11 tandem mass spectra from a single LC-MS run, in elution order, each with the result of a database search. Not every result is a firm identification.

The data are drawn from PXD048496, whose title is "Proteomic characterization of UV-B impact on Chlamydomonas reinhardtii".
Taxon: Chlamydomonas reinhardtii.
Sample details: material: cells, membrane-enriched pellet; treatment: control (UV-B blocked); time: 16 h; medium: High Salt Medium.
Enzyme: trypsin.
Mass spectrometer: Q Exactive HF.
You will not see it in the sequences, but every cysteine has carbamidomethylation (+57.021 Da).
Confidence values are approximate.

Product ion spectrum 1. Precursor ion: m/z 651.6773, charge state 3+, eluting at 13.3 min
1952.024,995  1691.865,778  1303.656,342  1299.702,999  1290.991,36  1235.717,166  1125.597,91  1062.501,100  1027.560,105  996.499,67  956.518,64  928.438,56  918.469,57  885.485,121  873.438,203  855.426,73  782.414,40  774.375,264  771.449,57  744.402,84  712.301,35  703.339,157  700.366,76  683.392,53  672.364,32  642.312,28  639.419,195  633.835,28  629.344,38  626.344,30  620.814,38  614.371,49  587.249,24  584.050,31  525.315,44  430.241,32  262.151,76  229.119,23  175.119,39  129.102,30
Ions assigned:
m/z 175.119: y1
m/z 262.151: y2
m/z 928.438: y8
m/z 626.344: b12^2
m/z 1691.865: b16
Assignment: SRAEVAAIARPEPVEDSR (60%)

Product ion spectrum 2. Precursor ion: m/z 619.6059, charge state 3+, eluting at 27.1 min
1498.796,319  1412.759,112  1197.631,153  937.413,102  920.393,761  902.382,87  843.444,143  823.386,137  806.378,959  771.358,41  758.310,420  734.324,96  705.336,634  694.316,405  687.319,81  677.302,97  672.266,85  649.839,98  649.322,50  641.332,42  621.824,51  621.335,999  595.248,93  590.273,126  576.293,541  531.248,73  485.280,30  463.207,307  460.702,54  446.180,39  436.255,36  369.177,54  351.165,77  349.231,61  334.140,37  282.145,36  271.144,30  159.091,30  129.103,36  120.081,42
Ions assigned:
m/z 463.207: y3
m/z 576.293: y4
m/z 705.336: y5
m/z 806.378: y6
m/z 937.413: y7
m/z 590.273: b5
m/z 677.302: b6
m/z 734.324: b7
m/z 920.393: b9
m/z 460.702: b9^2
m/z 446.180: y3-NH3
m/z 687.319: y5-H2O
m/z 902.382: b9-H2O
m/z 120.081: F immonium
Assignment: FTHGFSGADMTEICQR (99%)
Backbone bonds with an ion: 8 of 15
Residues whose order the peaks leave open: F1-F5, A8-D9, C14-R16

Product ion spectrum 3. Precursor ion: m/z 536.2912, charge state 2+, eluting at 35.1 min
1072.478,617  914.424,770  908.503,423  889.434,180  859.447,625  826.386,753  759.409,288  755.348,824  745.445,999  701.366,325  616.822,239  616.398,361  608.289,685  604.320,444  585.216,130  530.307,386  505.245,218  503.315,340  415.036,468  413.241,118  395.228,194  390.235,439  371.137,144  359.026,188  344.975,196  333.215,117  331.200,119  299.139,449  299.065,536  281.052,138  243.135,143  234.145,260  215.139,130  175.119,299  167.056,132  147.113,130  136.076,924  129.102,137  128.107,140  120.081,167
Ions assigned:
m/z 147.113: y1
m/z 234.145: y2
m/z 333.215: y3
m/z 390.235: y4
m/z 503.315: y5
m/z 616.398: y6
m/z 745.445: y7
m/z 908.503: y8
m/z 129.102: y1-H2O
m/z 299.139: a2
m/z 413.241: internal ELLG
m/z 136.076: Y immonium
Assignment: YYELLGVSK (99%)
Backbone bonds with an ion: 8 of 8
Residues whose order the peaks leave open: none

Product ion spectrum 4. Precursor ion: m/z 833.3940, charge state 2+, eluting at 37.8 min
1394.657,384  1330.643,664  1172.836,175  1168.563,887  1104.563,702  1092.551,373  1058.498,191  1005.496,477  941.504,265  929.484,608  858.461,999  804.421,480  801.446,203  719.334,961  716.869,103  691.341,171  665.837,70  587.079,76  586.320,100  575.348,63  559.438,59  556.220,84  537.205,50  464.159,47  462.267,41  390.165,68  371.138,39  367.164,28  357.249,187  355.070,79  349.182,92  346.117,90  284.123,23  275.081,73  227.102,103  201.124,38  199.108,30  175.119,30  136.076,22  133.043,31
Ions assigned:
m/z 357.249: y3
m/z 586.320: y5
m/z 929.484: y8
m/z 1092.551: y9
m/z 719.334: y12^2
m/z 371.138: b3-H2O
m/z 556.220: b5-H2O
m/z 201.124: a2
m/z 346.117: internal CNA
m/z 133.043: C(cam) immonium
m/z 136.076: Y immonium
Assignment: EVCNAYTELNDPLK (90%)
Backbone bonds with an ion: 5 of 13
Residues whose order the peaks leave open: E1-V2, C3-A5, T7-L9, N10-D11, P12-K14
Probably co-isolated: IGTPEYM[Oxidation]GPELISSR/2 at m/z 833.41, with y1 175.119, y3 349.182, y4 462.267, y5 575.348, y7 801.446, y8 858.461, y9 1005.496, y10 1168.563, y12 1394.657

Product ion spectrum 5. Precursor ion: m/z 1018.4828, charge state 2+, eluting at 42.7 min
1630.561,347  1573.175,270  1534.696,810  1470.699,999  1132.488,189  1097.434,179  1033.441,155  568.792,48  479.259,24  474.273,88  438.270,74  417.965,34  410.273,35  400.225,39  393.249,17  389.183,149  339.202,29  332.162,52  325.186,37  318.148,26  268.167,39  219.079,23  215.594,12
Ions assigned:
m/z 1097.434: y10
m/z 1534.696: y15
m/z 219.079: b2
m/z 332.162: b3
m/z 389.183: b4
m/z 1033.441: y10-CH4SO
m/z 1470.699: y15-CH4SO
m/z 268.167: b3-CH4SO
m/z 325.186: b4-CH4SO
m/z 438.270: b5-CH4SO
m/z 318.148: internal AVM[Oxidation]
m/z 339.202: internal PVAA
Assignment: M[Oxidation]ALGLPVAAVM[Oxidation]NCADNTGAK (90%)
Backbone bonds with an ion: 5 of 19
Residues whose order the peaks leave open: M1-A2, P6-V10, M11-K20

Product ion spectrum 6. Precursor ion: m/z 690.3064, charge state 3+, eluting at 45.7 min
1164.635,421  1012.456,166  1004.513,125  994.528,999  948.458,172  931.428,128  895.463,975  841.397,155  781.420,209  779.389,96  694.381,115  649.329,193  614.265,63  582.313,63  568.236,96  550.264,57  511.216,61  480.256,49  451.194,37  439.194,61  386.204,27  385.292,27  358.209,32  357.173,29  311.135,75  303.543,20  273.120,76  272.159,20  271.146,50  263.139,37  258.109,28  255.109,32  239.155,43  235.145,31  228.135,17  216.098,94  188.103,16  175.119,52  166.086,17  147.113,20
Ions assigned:
m/z 175.119: y1
m/z 451.194: y3
m/z 614.265: y4
m/z 357.173: y5^2
m/z 841.397: y7
m/z 1012.456: y9
m/z 311.135: b3
m/z 439.194: b4
m/z 568.236: b5
m/z 550.264: y4-CH4SO
m/z 649.329: y5-CH4SO
m/z 948.458: y9-CH4SO
Assignment: [Gln->pyro-Glu]-QAQQEAEAAFGNGAVYM[Oxidation]ER (90%)
Backbone bonds with an ion: 9 of 18
Residues whose order the peaks leave open: Q1-Q3, A6-F10, G11-N12, G13-A14, M17-E18
Probably co-isolated: NTGLVNSLTAYAR/2 at m/z 690.37, with b2 216.098, b3 273.120, b4 386.204, y4 480.256, y7 781.420, y8 895.463, y9 994.528, y11 1164.635

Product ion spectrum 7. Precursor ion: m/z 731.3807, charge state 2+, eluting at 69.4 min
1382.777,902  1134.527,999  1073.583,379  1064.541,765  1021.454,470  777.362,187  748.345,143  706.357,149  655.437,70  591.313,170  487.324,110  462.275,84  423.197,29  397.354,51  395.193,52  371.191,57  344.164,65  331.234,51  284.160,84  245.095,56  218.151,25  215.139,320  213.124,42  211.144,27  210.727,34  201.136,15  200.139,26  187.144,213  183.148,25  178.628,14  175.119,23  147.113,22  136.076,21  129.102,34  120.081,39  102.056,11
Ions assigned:
m/z 147.113: y1
m/z 218.151: y2
m/z 331.234: y3
m/z 462.275: y4
m/z 591.313: y5
m/z 1021.454: y9
m/z 1134.527: y10
m/z 215.139: b2
m/z 129.102: y1-H2O
m/z 200.139: y2-H2O
m/z 187.144: a2
m/z 102.056: E immonium
Assignment: TLILDEADEMLAK (99%)
Backbone bonds with an ion: 8 of 12
Residues whose order the peaks leave open: T1-L2, D5-D8

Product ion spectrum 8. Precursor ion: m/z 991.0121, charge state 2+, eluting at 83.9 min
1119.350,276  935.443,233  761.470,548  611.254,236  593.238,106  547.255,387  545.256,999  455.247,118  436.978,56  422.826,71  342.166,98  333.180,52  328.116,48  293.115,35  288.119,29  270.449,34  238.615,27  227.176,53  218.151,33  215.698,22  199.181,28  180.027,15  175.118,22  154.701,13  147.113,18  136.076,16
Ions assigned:
m/z 147.113: y1
m/z 218.151: y2
m/z 333.180: y3
m/z 545.256: y5
m/z 935.443: y9
m/z 227.176: b2
m/z 199.181: a2
m/z 293.115: internal YE
m/z 328.116: internal PDD
m/z 136.076: Y immonium
Assignment: LLYETALLESGFVPDDAK (90%)
Backbone bonds with an ion: 6 of 17
Residues whose order the peaks leave open: Y3-E9, S10-V13, P14-D15

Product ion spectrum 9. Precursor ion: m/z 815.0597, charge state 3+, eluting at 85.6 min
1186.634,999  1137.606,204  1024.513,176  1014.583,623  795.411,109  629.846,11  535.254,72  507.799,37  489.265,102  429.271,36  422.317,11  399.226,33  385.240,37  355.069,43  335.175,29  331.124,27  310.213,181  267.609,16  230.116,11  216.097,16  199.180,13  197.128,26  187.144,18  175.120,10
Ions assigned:
m/z 335.175: y3
m/z 535.254: y5
m/z 795.411: y7
m/z 1024.513: y10
m/z 1137.606: y11
m/z 216.097: b2
m/z 331.124: b3
m/z 230.116: internal TAG
Assignment: TNDTAGDGTTTATVLSAAFIAEGMK (90%)
Backbone bonds with an ion: 7 of 24
Residues whose order the peaks leave open: T1-N2, T4-V14, S16-A18, F19-I20, A21-E22, G23-K25

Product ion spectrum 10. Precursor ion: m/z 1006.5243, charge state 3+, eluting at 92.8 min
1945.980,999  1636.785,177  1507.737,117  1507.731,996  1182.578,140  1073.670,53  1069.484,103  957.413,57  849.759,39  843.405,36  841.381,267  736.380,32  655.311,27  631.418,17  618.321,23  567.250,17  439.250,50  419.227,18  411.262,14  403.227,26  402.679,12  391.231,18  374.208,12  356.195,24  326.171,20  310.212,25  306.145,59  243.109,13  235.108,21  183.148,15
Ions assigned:
m/z 403.227: y3
m/z 655.311: y5
m/z 841.381: y7
m/z 1069.484: y9
m/z 1182.578: y10
m/z 1507.737: y13
m/z 1636.785: y14
m/z 1945.980: y17
m/z 235.108: b2
m/z 306.145: b3
m/z 419.227: b4
m/z 618.321: b6
m/z 843.405: b9-NH3
m/z 391.231: a4
m/z 243.109: internal QN
m/z 310.212: internal LVP
m/z 326.171: internal VEP
m/z 356.195: internal NAGL
Assignment: YAAIAQNAGLVPIVEPEVLLDGEHDIDR (90%)
Backbone bonds with an ion: 12 of 27
Residues whose order the peaks leave open: Y1-A2, A5-Q6, N7-V11, P12-V14, P16-V18, L20-D21, G22-E23, H24-D25, I26-R28

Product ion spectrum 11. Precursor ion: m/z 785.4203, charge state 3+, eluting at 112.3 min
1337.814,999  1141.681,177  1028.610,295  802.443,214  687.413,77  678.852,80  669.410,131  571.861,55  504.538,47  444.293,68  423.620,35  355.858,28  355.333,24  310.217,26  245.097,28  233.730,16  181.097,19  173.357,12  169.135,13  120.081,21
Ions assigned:
m/z 444.293: y4
m/z 687.413: y6
m/z 802.443: y7
m/z 1028.610: y9
m/z 1337.814: y12
m/z 669.410: y12^2
m/z 245.097: b2
m/z 181.097: b2-CH4SO
m/z 120.081: F immonium
Assignment: M[Oxidation]PTFFETFPVLLLDKDGIVR (90%)
Backbone bonds with an ion: 6 of 19
Residues whose order the peaks leave open: M1-P2, T3-F8, P9-L11, K15-D16, G17-R20